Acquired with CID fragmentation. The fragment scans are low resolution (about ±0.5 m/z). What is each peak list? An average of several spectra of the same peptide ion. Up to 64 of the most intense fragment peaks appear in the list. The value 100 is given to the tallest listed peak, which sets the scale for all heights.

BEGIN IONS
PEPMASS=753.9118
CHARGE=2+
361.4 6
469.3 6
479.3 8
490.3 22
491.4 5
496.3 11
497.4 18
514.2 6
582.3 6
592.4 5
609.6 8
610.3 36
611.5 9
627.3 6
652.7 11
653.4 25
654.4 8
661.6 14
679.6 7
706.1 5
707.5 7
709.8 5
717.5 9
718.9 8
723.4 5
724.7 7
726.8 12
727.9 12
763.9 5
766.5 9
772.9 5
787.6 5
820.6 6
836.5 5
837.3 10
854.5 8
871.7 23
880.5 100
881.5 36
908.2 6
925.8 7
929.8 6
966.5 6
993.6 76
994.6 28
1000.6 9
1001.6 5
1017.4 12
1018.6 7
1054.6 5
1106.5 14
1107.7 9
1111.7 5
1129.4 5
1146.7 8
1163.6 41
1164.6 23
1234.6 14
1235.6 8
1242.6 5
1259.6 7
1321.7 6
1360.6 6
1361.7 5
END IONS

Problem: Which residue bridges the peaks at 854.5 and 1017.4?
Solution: Observed 162.9, residue mass 163.1, matched to tyrosine (Y).

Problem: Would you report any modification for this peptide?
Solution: None.

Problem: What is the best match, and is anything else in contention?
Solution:
1) ANSAGLINLYEITK (firm)

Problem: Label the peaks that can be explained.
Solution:
361.4	y3
490.3	y4
491.4	y4 isotope
496.3	b6-H2O
497.4	y8++ or b6-NH3
514.2	b6
582.3	y10++
610.3	b7-NH3
627.3	b7
653.4	y5
654.4	y5 isotope
661.6	y12++
723.4	b8-H2O
766.5	y6
836.5	b9-H2O
854.5	b9
880.5	y7
881.5	y7 isotope
993.6	y8
994.6	y8 isotope
1000.6	b10-NH3
1001.6	b10-NH3 isotope
1017.4	b10
1018.6	b10 isotope
1106.5	y9
1107.7	y9 isotope
1146.7	b11 or y10-NH3
1163.6	y10
1164.6	y10 isotope
1234.6	y11
1235.6	y11 isotope
1242.6	b12-NH3
1259.6	b12
1321.7	y12
1360.6	b13
1361.7	b13 isotope

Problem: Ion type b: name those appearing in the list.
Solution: b6, b7, b9, b10, b12 and b13.